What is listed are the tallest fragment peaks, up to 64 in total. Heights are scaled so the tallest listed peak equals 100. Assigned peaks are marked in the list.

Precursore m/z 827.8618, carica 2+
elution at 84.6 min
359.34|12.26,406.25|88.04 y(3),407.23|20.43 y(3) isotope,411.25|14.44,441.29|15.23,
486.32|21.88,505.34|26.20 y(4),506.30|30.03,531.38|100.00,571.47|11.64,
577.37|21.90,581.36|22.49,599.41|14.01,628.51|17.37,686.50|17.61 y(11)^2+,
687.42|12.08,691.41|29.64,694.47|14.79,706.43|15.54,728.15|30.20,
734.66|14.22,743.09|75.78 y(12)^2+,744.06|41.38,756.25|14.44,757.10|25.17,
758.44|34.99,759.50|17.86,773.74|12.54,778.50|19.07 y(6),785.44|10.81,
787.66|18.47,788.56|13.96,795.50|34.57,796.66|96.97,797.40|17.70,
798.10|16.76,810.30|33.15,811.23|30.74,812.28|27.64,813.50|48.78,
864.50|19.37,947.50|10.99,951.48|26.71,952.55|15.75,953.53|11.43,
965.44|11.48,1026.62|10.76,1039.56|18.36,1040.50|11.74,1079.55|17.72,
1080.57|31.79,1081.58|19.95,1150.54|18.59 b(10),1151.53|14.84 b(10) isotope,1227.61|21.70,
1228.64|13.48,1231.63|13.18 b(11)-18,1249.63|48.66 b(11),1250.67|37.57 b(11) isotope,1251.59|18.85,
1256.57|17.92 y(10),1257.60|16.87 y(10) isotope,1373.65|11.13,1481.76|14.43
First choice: AVLDGC(+71.04)SC(+57.02)C(+57.02)LVC(+57.02)AR [35%] or something else [65%]
Precursor neutral mass: 1653.709 Da

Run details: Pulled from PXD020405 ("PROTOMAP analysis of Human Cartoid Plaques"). The biological source of the sample is Homo sapiens. The sample: material: carotid atherosclerotic plaque tissue; clinical group: carotid atherosclerosis; method: SDS-PAGE in-gel tryptic digest, label-free LC-MS/MS; fraction: gel band 11. The enzyme used for digestion was trypsin. Precursor fragmentation: CID. Expect fragment mass errors of up to 0.5 m/z.